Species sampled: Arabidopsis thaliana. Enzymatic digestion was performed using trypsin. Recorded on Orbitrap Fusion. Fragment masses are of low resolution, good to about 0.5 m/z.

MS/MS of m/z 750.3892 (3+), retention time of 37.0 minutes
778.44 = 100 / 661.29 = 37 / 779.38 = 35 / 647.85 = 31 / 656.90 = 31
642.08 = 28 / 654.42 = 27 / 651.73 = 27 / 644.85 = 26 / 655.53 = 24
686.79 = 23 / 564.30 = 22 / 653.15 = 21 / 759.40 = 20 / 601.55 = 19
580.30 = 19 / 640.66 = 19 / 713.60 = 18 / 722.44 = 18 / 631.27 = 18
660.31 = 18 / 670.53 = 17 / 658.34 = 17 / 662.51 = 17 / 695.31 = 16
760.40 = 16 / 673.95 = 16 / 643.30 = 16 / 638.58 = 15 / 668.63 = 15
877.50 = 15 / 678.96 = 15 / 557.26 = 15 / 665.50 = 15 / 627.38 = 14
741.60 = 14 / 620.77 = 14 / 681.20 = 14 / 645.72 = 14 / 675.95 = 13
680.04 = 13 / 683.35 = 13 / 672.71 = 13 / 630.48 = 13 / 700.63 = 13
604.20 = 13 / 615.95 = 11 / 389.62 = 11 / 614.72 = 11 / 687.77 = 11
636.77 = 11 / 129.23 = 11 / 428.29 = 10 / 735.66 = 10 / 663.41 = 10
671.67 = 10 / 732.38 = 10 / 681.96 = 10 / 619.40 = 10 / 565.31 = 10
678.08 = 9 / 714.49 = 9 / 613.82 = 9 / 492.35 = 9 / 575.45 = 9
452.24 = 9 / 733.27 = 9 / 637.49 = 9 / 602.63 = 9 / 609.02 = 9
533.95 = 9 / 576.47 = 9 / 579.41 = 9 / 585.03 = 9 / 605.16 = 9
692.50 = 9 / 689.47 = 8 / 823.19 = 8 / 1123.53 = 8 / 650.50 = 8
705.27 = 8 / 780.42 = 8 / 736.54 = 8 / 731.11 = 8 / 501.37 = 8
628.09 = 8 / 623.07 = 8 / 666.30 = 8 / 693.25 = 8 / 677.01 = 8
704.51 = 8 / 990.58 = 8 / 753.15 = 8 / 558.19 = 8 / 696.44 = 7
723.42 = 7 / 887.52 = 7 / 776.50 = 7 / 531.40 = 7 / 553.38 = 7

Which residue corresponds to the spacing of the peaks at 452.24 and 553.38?
The two peaks differ by 101.14; this matches threonine (T), residue mass 101.05.

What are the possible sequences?
KSEM(ox)PAVKNEELVPGATFTGK
Est. probability: 99%

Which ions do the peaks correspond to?
452.24,y4
553.38,y5
681.20,y7
778.44,y8
877.50,y9
990.58,y10
660.31,b6
759.40,b7
887.52,b8
501.37,b9^2
630.48,b11^2
686.79,b12^2
779.38,y8 M+1

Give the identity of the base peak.
The m/z 778.44 peak is y8, meaning the last 8 residues (PGATFTGK), charge 1+.

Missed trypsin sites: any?
Total missed: 2 (after K1 and K8).